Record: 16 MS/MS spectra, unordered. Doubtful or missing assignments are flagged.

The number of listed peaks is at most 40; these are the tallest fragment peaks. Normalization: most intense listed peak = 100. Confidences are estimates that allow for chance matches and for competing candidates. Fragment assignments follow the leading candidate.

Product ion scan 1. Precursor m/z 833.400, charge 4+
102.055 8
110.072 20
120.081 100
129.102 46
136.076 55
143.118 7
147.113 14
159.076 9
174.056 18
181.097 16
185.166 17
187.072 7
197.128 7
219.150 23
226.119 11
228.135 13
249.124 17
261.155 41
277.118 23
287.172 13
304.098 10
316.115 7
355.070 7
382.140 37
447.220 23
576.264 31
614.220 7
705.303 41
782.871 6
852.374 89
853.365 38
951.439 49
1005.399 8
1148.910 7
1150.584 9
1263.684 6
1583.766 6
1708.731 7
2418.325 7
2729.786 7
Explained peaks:
147.113: y1
261.155: y2
447.220: y4
576.264: y5
705.303: y6
852.374: y7
951.439: y8
382.140: b2
614.220: b4
129.102: y1-H2O
159.076: internal-TG
187.072: internal-EG
228.135: internal-IN
249.124: internal-TF
277.118: internal-FE
316.115: internal-EEG
102.055: imm(E)
110.072: imm(H)
120.081: imm(F)
136.076: imm(Y)
Call: YW[Dioxidation]MTFNEINVVLHAPFTGGGLVFEEGENK 40%

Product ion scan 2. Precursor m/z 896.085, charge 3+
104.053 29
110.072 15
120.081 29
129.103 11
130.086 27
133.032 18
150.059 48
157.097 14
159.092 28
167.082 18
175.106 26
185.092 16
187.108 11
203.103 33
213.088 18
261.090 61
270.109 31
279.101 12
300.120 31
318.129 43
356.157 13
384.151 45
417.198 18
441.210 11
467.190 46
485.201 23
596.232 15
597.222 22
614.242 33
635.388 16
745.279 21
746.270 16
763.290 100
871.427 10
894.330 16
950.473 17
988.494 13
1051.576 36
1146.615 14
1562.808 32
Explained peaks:
150.059: y1
279.101: y2
763.290: y7
894.330: y8
203.103: b2
318.129: b3
417.198: b4
1051.576: b10
1562.808: b15
261.090: y2-H2O
745.279: y7-H2O
746.270: y7-NH3
185.092: b2-H2O
300.120: b3-H2O
175.106: a2
129.103: internal-GV-CO
157.097: internal-GV
270.109: internal-PGD
384.151: internal-PGDN
485.201: internal-PGDNT
614.242: internal-PGDNTE
104.053: imm(M)
110.072: imm(H)
Call: TTDVTGIIHLPEGVEMVMPGDNTEM 90%

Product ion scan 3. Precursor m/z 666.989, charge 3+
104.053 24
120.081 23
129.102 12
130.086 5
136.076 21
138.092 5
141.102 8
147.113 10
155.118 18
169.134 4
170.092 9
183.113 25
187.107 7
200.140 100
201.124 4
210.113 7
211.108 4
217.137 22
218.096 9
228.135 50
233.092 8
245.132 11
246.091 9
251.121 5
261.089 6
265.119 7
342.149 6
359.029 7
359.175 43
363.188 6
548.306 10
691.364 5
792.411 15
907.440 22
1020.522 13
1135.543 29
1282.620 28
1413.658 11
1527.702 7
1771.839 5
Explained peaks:
147.113: y1
363.188: y3
548.306: y5
691.364: y6
792.411: y7
907.440: y8
1020.522: y9
1135.543: y10
1282.620: y11
1413.658: y12
1527.702: y13
1771.839: y15
228.135: b2
359.175: b3
129.102: y1-H2O
130.086: y1-NH3
211.108: b2-NH3
342.149: b3-NH3
200.140: a2
217.137: internal-LM-CO
218.096: internal-NM-CO
245.132: internal-LM
246.091: internal-NM
104.053: imm(M)
120.081: imm(F)
Call: NLMLNMFDIDTE[Methyl]GKTDK 90%

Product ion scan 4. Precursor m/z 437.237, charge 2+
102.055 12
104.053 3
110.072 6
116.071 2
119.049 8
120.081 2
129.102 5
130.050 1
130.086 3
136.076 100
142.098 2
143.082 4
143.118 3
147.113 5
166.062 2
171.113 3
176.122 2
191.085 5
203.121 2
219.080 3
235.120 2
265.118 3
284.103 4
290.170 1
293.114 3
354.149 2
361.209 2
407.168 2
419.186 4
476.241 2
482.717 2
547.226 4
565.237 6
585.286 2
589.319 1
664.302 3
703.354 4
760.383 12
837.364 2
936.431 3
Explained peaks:
147.113: y1
290.170: y2
361.209: y3
476.241: y4
589.319: y5
703.354: y6
760.383: y7
171.113: b2
129.102: y1-H2O
130.086: y1-NH3
143.118: a2
Call: LGNLDAE[Methyl]K 40%

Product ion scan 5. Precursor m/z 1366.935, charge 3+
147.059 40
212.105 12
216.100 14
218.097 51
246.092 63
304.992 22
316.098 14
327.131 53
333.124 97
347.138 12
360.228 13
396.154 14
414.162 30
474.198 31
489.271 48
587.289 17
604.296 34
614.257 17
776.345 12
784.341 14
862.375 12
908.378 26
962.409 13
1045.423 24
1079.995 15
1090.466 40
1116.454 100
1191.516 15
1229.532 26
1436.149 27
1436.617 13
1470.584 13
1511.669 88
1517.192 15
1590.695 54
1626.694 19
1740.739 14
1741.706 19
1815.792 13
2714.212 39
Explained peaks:
360.228: y3
489.271: y4
604.296: y5
776.345: y7
962.409: y9
1090.466: y11
1191.516: y12
908.378: y18²⁺
1590.695: y31²⁺
246.092: b2
333.124: b3
1229.532: b10
147.059: a1
218.097: a2
212.105: internal-PN
327.131: internal-PND
414.162: internal-SPND
474.198: internal-PNDF
Call: C[+71.0371]ASPNDFIFYNQLEGGNGSVVHSGDN[+0.9840]LTGAGEGDDENVK 65%; or C[+71.0371]ASPNDFIFYNQLEGGN[+0.9840]GSVVHSGDNLTGAGEGDDENVK 10%
The site of the modification is ambiguous.

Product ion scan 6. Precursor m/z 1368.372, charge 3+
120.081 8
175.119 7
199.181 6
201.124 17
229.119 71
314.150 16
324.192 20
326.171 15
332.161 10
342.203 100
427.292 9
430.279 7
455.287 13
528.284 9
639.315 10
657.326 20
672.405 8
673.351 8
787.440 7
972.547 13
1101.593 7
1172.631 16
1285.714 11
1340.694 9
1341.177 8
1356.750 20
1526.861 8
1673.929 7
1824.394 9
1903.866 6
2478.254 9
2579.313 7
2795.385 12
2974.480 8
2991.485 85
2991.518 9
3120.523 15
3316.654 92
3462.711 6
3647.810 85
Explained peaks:
175.119: y1
430.279: y4
672.405: y6
787.440: y7
972.547: y9
1101.593: y10
1172.631: y11
1285.714: y12
1356.750: y13
1526.861: y15
1673.929: y16
2478.254: y25
2579.313: y26
1340.694: y27²⁺
2795.385: y28
2991.518: y30
3120.523: y31
3316.654: y33
3647.810: y36
1824.394: y36²⁺
229.119: b2
342.203: b3
455.287: b4
2974.480: y30-NH3
324.192: b3-H2O
201.124: a2
427.292: a4
314.150: internal-PSF-H2O
326.171: internal-PVE
332.161: internal-PSF
528.284: internal-PSFPV
657.326: internal-PSFPVE
120.081: imm(F)
Call: EVLIPSFPVEPVDTTGAGDTFNAAFAVALAEGKDIEAALR as its M+1 isotope 99%

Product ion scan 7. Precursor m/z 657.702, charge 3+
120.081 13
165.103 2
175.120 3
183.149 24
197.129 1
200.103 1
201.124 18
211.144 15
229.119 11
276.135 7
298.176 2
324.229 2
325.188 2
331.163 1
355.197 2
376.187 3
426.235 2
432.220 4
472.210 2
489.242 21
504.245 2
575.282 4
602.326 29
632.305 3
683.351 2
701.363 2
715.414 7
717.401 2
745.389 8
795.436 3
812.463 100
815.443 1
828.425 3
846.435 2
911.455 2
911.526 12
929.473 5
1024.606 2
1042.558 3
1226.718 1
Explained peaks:
175.120: y1
432.220: y4
489.242: y5
602.326: y6
715.414: y7
812.463: y8
911.526: y9
1226.718: y12
229.119: b2
376.187: b3
504.245: b4
575.282: b5
632.305: b6
745.389: b7
846.435: b8
795.436: y8-NH3
828.425: b8-H2O
929.473: b9-H2O
1042.558: b10-H2O
201.124: a2
183.149: internal-PI-CO
197.129: internal-VP
200.103: internal-QA
211.144: internal-PI
276.135: internal-FQ
324.229: internal-PII
120.081: imm(F)
Call: DLFQAGLTTIVPIIGGGE[Methyl]R 85%

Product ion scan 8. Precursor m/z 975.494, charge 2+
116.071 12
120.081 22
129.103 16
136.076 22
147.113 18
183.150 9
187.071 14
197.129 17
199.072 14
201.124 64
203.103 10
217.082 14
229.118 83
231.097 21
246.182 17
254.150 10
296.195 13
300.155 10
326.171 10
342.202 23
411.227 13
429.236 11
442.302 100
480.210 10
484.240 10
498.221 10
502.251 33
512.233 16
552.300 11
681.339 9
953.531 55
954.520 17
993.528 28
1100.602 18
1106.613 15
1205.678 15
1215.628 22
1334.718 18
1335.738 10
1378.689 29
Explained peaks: no ion series assigned
Call: none found

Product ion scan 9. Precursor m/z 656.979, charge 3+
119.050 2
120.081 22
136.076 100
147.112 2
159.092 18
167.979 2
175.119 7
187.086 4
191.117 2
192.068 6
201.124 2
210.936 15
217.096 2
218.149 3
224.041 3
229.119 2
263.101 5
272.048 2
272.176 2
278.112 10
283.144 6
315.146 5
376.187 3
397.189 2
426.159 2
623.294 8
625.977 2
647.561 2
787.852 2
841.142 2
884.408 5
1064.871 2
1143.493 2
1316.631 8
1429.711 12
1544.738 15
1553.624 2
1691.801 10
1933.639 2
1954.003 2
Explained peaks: no ion series assigned
Call: unassigned

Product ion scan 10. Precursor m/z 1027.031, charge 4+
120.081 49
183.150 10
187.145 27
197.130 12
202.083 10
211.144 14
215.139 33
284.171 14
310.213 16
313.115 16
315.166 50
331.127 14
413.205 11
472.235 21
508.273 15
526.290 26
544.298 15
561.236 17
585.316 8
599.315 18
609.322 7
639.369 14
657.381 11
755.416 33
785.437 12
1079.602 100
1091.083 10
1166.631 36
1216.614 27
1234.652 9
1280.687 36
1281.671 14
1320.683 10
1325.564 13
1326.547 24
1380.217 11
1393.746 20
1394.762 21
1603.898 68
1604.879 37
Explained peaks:
284.171: y2
472.235: y4
585.316: y5
755.416: y7
1079.602: y10
1166.631: y11
1280.687: y12
1393.746: y13
1603.898: y15
215.139: b2
544.298: b5
657.381: b6
785.437: b7
197.130: b2-H2O
310.213: b3-H2O
526.290: b5-H2O
639.369: b6-H2O
1216.614: b12-H2O
187.145: a2
183.150: internal-PI-CO
202.083: internal-NS
211.144: internal-PI
315.166: internal-LNS
331.127: internal-TN[Deamidated]GG
120.081: imm(F)
Call: LTLSELQGGSFTITN[Deamidated]GGTFGSLMSTPILNSPQVGILGMHK 45%; or LTLSELQGGSFTITNGGTFGSLMSTPILN[Deamidated]SPQVGILGMHK 20%; or LTLSELQGGSFTITNGGTFGSLMSTPILNSPQVGILGMHK as its M+1 isotope 15%

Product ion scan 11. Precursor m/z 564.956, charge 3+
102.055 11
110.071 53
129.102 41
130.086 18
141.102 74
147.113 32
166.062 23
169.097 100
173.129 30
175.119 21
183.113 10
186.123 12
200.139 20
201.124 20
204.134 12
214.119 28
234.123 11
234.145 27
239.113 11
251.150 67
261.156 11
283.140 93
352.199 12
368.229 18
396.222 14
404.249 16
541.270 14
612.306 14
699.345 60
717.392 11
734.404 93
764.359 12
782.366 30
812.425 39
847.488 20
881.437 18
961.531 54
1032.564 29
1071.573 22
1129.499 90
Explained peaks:
147.113: y1
204.134: y2
261.156: y3
541.270: y5
612.306: y6
699.345: y7
812.425: y8
251.150: b2
352.199: b3
782.366: b7
881.437: b8
129.102: y1-H2O
130.086: y1-NH3
186.123: y2-H2O
764.359: b7-H2O
102.055: imm(E)
110.071: imm(H)
Call: LHTVSDEVLSAHE[Methyl]GGK 85%

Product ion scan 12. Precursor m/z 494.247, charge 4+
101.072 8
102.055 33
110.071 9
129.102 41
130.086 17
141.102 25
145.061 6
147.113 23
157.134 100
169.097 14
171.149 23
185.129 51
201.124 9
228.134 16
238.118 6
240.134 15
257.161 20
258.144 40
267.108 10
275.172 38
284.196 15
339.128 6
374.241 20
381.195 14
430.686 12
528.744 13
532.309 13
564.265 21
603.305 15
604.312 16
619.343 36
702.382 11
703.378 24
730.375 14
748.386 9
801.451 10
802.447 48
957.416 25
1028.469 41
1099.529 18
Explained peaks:
147.113: y1
275.172: y2
374.241: y3
532.309: y5
619.343: y6
748.386: y7
169.097: b2
564.265: b11²⁺
129.102: y1-H2O
130.086: y1-NH3
257.161: y2-H2O
258.144: y2-NH3
730.375: y7-H2O
141.102: a2
101.072: imm(Q)
102.055: imm(E)
110.071: imm(H)
Call: APN[Deamidated]GQHVHEGVVESGTVQK 80%; or APNGQ[Deamidated]HVHEGVVESGTVQK 5%
The site of the modification is ambiguous.

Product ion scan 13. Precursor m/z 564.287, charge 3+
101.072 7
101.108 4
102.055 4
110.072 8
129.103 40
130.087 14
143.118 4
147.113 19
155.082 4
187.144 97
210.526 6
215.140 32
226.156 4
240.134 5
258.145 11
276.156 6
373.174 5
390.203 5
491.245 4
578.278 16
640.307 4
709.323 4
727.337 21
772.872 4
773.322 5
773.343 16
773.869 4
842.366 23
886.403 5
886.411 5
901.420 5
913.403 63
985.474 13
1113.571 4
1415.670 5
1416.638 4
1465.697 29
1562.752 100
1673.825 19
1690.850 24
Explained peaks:
147.113: y1
276.156: y2
390.203: y3
491.245: y4
578.278: y5
1465.697: y13
1562.752: y14
226.156: b2
901.420: b8
1113.571: b10
772.872: b14²⁺
129.103: y1-H2O
130.087: y1-NH3
258.145: y2-H2O
373.174: y3-NH3
101.108: a1
1690.850: prec
102.055: imm(E)
Call: KPGMSR[Methyl]DDLVSTNEK 35%; or KPGMSRDD[Methyl]LVSTNEK 25%; or KPGMSRD[Methyl]DLVSTNEK 25%
The site of the modification is ambiguous.

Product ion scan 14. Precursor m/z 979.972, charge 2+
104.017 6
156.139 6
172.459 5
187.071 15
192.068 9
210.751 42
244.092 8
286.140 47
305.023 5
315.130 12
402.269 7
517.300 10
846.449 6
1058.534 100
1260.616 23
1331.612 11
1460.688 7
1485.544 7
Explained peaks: no ion series assigned
Call: no peptide assigned

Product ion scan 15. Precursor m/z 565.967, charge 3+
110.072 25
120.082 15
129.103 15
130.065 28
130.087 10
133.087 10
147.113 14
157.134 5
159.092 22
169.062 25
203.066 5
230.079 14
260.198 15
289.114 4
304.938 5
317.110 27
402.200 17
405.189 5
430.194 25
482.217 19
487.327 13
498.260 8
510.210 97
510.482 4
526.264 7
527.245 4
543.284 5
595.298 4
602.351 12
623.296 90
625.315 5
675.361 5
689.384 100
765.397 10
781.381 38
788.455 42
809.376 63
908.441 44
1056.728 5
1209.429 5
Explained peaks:
147.113: y1
260.198: y2
487.327: y4
602.351: y5
689.384: y6
788.455: y7
169.062: b2
510.210: b5
623.296: b6
809.376: b7
405.189: b7²⁺
908.441: b8
129.103: y1-H2O
130.087: y1-NH3
482.217: a5
595.298: a6
781.381: a7
203.066: internal-SD
230.079: internal-DN
317.110: internal-SDN
430.194: internal-SDNL
110.072: imm(H)
120.082: imm(F)
159.092: imm(W)
Call: AN[Ammonia-loss]GFHLWVVSDNLLK 70%

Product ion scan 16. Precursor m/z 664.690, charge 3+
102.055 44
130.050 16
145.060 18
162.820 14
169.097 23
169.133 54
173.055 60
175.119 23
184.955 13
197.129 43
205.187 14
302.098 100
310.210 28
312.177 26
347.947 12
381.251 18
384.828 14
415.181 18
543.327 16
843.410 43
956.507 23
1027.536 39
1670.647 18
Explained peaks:
175.119: y1
312.177: y2
843.410: y7
956.507: y8
1027.536: y9
173.055: b2
302.098: b3
415.181: b4
145.060: a2
169.097: internal-AP
169.133: internal-PV-CO
197.129: internal-PV
310.210: internal-PVL
381.251: internal-APVL
102.055: imm(E)
Call: DGEIVAAPVLALSLSFD[Dehydrated]HR 15%; or DGEIVAAPVLALS[Dehydrated]LSFDHR 10%; or DGEIVAAPVLALSLS[Dehydrated]FDHR 10%
The site of the modification is ambiguous.

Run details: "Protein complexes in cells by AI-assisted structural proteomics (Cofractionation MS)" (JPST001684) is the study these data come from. Sampled organism(s): Bacillus subtilis subsp. subtilis str. 168. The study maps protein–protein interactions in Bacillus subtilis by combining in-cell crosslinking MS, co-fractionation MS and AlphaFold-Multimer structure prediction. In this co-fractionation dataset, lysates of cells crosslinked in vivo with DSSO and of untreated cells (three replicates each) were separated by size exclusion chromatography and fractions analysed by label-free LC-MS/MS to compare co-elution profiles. Protease for the digest: trypsin. The mass spectrometer was Q Exactive.